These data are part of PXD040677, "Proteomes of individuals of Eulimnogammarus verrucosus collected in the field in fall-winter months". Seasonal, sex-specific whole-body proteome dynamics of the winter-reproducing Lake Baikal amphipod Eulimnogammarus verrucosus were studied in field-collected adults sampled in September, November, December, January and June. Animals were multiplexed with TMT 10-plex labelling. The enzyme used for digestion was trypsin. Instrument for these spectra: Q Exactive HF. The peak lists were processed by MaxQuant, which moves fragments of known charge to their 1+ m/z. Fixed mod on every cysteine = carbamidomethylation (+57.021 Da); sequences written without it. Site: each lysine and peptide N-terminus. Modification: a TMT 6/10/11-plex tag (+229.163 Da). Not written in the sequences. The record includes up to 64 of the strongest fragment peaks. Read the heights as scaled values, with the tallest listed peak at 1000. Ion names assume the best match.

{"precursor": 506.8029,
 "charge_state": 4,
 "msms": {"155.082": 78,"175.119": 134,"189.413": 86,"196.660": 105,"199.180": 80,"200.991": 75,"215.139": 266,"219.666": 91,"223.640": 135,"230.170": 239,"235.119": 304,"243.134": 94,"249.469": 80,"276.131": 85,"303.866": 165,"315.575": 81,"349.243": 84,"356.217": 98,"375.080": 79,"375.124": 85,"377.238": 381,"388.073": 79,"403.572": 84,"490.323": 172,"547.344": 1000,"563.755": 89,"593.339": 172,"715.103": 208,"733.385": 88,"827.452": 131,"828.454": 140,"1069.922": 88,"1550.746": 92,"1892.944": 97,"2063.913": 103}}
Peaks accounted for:
- 155.082: int GP
- 175.119: y1
- 215.139: int IE-CO
- 223.640: y4^2+
- 230.170: cleaved tag
- 235.119: int PH
- 243.134: int IE
- 349.243: a1
- 356.217: int IIE
- 377.238: b1
- 490.323: b2
- 547.344: b3
- 593.339: y5
- 827.452: y7
Top hit: FLGPVIIEVPHFASLR
Certainty: fairly confident
Mods: only the fixed ones | Chemical formula: C95[13C]4H155N22[15N]O22 | Monoisotopic mass: 2023.1822 Da | Precursor error: +0.2 ppm | Explained intensity: 61% | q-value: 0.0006 | Measured neutral mass: 2023.182 Da | Residues the ladder does not order: P4-V9, P10-H11, A13-L15